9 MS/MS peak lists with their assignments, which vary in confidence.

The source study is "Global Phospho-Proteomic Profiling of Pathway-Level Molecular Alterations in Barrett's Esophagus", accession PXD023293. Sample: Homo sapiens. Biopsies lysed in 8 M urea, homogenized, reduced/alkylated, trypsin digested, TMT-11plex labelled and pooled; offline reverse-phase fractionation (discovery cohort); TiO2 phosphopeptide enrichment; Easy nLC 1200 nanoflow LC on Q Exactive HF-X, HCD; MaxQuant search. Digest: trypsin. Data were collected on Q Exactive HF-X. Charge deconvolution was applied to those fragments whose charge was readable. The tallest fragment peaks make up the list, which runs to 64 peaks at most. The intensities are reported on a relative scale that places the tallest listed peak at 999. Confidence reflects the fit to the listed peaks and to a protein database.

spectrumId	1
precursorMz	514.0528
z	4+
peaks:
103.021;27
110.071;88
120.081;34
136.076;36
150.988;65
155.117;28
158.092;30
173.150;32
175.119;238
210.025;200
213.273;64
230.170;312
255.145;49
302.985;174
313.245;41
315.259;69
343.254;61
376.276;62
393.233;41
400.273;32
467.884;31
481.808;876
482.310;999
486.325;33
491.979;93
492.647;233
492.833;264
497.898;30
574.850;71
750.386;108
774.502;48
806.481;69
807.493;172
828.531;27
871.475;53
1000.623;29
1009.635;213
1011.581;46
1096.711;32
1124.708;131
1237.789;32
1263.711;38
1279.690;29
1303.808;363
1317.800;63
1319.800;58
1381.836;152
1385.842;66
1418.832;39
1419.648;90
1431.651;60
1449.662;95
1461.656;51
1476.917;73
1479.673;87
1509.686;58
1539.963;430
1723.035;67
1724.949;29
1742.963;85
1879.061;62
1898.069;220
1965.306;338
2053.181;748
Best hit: [+229.1629]-YLEN[+0.9840]GK[+229.1629]DK[+229.1629]LER - 0.65
Fragment matches:
2053.181: parent+
1303.808: y7+
230.170: tag ion
175.119: y1+
750.386: b4+
1879.061: b10+
774.502: y4+
393.233: b1+
1418.832: y8+
136.076: imm Y
158.092: y1-NH3+
1279.690: b7+

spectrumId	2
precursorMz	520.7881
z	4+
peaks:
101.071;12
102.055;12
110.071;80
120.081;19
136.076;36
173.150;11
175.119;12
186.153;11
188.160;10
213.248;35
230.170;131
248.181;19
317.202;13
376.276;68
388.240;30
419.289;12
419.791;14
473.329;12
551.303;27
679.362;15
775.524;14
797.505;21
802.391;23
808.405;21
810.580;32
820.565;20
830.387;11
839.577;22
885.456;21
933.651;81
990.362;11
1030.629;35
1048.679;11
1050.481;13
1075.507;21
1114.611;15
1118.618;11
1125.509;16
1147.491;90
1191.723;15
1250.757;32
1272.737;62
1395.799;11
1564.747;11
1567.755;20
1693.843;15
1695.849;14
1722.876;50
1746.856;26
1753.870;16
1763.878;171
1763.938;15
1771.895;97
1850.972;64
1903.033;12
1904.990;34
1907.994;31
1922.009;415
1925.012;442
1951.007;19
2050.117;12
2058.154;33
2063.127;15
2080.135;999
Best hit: [+229.1629]-SAYQEAMDISK[+229.1629]K[+229.1629] with a sodium ion in place of a proton (+21.982 Da); the site is not settled - 0.40
Fragment matches:
2080.135: parent+
230.170: tag ion
1147.491: b8+
933.651: y4+
376.276: y1+
136.076: imm Y
1250.757: y7+
388.240: b2+
551.303: b3+
802.391: a5+
820.565: y3+
1763.938: y11+
679.362: b4+
317.202: b1+
101.071: imm Q
830.387: b5+
1048.679: y5+

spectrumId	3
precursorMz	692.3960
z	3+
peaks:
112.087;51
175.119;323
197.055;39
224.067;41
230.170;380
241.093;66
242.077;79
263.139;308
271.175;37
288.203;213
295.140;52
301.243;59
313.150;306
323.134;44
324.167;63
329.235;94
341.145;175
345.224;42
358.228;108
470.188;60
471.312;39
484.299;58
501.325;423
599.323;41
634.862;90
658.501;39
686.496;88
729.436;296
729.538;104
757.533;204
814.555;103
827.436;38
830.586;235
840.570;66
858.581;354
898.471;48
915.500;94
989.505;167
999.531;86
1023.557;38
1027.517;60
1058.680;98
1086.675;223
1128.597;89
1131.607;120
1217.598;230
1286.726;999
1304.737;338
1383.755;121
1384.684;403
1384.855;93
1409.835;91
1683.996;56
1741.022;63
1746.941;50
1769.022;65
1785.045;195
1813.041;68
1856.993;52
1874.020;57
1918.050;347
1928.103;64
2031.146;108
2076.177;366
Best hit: [+229.1629]-VK[+229.1629]ATPMPSRPSTTPF - 0.75
Fragment matches:
230.170: tag ion
858.581: b4+
263.139: y2+
830.586: a4+
1217.598: y11+
1086.675: b6+
757.533: b3+
1785.045: a13+
989.505: y9+
729.538: a3+
1058.680: a6+
329.235: b1+
1409.835: b9-NH3+
686.496: b2+
1813.041: b13+
840.570: b4-H2O+
301.243: a1+
112.087: imm R-NH3
1746.941: y14+
658.501: a2+

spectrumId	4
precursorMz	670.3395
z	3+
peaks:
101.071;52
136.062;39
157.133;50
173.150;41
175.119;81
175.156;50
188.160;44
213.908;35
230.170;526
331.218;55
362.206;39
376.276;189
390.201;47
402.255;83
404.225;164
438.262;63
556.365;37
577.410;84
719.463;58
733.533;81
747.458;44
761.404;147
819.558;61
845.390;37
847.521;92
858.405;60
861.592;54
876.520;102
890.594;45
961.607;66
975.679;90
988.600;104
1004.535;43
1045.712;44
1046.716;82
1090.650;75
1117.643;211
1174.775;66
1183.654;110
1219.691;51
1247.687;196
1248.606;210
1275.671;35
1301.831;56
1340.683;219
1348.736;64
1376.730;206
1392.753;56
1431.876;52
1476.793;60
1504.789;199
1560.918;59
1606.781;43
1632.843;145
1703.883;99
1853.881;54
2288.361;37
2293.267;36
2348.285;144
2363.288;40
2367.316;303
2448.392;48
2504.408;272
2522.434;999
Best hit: [+229.1629]-TAPFDSRFPNQN[+0.9840]QTR - 0.60; else [+229.1629]-TAPFDSRFPN[+0.9840]QNQTR - 0.10; else [+229.1629]-TAPFDSRFPNQ[+0.9840]NQTR - 0.05
Fragment matches for the leading candidate:
230.170: tag ion
1248.606: y10+
404.225: y3+
761.404: b5+
402.255: b2+
175.119: y1+
858.405: y7+
331.218: b1+
101.071: imm Q
1004.535: b7+

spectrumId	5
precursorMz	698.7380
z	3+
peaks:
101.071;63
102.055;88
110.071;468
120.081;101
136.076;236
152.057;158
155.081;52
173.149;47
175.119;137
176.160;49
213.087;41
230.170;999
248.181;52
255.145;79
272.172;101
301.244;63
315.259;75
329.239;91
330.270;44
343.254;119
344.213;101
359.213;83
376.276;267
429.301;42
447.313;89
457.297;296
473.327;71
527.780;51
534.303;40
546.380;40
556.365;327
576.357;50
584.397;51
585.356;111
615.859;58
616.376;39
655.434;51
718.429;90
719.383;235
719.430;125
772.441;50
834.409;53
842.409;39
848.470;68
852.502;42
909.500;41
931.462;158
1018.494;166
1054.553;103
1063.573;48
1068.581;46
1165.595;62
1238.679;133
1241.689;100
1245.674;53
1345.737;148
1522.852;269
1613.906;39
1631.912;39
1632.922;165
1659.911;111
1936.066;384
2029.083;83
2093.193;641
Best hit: [+229.1629]-EAQK[+229.1629]ISDDLMQK[+229.1629] picked at isotope +1 - 0.25
Fragment matches:
230.170: tag ion
2093.193: parent+
376.276: y1+
1345.737: b8+
102.055: imm E
359.213: b1+
101.071: imm Q
615.859: b7++

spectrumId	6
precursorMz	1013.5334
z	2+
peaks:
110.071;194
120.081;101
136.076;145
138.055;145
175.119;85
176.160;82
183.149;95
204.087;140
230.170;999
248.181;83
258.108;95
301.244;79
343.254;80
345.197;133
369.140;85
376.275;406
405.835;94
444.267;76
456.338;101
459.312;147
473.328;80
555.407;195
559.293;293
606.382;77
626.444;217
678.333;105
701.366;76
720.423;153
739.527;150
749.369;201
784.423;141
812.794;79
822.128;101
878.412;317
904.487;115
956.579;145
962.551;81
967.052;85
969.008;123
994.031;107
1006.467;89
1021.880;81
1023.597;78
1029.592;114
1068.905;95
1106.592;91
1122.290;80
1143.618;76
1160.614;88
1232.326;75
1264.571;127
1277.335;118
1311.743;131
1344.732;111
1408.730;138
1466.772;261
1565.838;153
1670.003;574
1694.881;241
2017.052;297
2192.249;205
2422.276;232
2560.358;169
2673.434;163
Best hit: [+229.1629]-DVDAAYMNK[+229.1629]VELEA - 0.99
Mods: a TMT 6/10/11-plex tag on the N-terminus and a TMT 6/10/11-plex tag on K9
Fragment matches:
230.170: tag ion
559.293: b3+
1466.772: b9+
1694.881: b11+
1565.838: b10+
136.076: imm Y
345.197: b1+
969.008: b13++
904.487: b12++
444.267: b2+
701.366: b5+

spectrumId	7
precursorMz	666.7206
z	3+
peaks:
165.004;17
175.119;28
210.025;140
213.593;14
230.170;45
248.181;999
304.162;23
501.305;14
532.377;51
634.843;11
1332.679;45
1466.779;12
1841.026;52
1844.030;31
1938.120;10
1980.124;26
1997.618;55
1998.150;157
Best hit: [+229.1629]-TK[+229.1629]YEEEIN[+0.9840]K[+229.1629]R - 0.60
Fragment matches:
1998.150: parent+
532.377: y2+
230.170: tag ion
175.119: y1+
1466.779: b8+

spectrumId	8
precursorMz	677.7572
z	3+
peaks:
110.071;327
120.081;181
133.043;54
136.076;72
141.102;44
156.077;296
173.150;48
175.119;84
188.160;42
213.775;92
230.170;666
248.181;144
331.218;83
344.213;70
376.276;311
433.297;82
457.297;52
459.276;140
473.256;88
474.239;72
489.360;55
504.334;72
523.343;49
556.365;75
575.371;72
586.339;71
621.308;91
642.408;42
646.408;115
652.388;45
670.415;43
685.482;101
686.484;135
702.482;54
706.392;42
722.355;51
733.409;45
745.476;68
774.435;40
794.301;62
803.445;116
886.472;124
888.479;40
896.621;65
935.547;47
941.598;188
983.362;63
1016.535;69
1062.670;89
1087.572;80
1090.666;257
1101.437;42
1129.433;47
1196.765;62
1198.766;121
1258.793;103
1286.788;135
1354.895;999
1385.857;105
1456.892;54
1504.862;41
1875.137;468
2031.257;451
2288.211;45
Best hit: [+229.1629]-NELFK[+229.1629]PVVAAQK[+229.1629] - 0.99
Mods: a TMT 6/10/11-plex tag on the N-terminus, a TMT 6/10/11-plex tag on K5 and a TMT 6/10/11-plex tag on K12
Taxon: Homo sapiens
Fragment matches:
230.170: tag ion
2031.257: parent+
376.276: y1+
1090.666: b5+
941.598: y7+
120.081: imm F
1286.788: b7+
646.408: y4+
1385.857: b8+
1258.793: a7+
1062.670: a5+
473.256: b2+
504.334: y2+
575.371: y3+
586.339: b3+
344.213: b1+
745.476: y5+
1456.892: b9+
733.409: b4+

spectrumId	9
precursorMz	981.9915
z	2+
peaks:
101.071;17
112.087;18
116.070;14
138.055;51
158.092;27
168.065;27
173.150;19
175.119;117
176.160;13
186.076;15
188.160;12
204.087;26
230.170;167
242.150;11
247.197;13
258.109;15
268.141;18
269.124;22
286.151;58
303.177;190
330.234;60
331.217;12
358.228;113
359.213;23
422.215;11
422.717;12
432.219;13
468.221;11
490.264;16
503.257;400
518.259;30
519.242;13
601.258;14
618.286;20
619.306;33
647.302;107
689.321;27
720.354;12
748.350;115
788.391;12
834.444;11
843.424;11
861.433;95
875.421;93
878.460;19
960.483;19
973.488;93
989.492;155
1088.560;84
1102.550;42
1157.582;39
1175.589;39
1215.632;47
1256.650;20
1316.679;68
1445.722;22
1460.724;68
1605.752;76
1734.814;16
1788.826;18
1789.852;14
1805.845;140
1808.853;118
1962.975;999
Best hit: [+229.1629]-QC[+57.0215]Q[+0.9840]TLQVSVADAEQR - 0.99
Mods: a TMT 6/10/11-plex tag on the N-terminus, carbamidomethylation on C2 and deamidation on Q3
Taxon: Homo sapiens
Fragment matches:
1962.975: parent+
503.257: y4+
303.177: y2+
230.170: tag ion
989.492: b6+
175.119: y1+
748.350: b4+
358.228: b1+
647.302: b3+
861.433: b5+
875.421: y8+
1088.560: b7+
1605.752: y14+
1460.724: b11+
1316.679: y12+
330.234: a1+
286.151: y2-NH3+
1215.632: y11+
1102.550: y10+
1175.589: b8+
1157.582: b8-H2O+
619.306: a3+
518.259: b2+
158.092: y1-NH3+
689.321: y6+
1445.722: y13+
618.286: y5+
1256.650: b9-H2O+
112.087: imm R-NH3
101.071: imm Q
490.264: a2+
258.109: int EQ
601.258: y5-NH3+
432.219: y3+
788.391: y7+
720.354: a4+
843.424: b5-H2O+
242.150: int LQ